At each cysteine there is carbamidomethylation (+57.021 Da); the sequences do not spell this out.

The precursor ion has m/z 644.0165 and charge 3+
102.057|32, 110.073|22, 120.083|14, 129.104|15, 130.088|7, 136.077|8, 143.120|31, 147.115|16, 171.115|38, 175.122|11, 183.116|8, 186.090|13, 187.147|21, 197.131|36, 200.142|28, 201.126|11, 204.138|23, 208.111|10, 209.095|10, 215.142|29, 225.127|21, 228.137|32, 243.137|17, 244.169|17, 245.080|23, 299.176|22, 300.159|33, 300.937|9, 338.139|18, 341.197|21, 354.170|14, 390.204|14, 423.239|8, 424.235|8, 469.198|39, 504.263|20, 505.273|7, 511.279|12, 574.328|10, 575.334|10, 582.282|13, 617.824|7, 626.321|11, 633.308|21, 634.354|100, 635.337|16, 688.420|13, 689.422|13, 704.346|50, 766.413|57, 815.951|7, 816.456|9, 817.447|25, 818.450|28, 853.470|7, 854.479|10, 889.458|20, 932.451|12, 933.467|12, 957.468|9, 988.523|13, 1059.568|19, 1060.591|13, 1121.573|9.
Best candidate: GLEVPSILTSGHHANIER 90%
Calculated monoisotopic mass: 1929.0068 Da; Explained intensity: 22%; From protein: tRNA (guanine-N(1)-)-methyltransferase (trmD, A0A1D2LVN2); Neutral mass: 1929.028 Da
Peak annotations: 102.057 imm E, 110.073 imm H, 143.120 a2, 171.115 b2, 175.122 y1, 300.159 b3, 617.824 y11(2+), 766.413 y14(2+), 815.951 y15(2+), 816.456 y15(2+) M+1, 933.467 y8, 1121.573 y10

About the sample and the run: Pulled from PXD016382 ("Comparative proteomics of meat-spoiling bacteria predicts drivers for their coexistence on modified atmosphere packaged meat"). The sample: material: bacterial cells; medium: meat simulation medium; time: exponential growth phase. Digestion: trypsin. The instrument was Q Exactive HF-X, and the fragmentation method was HCD.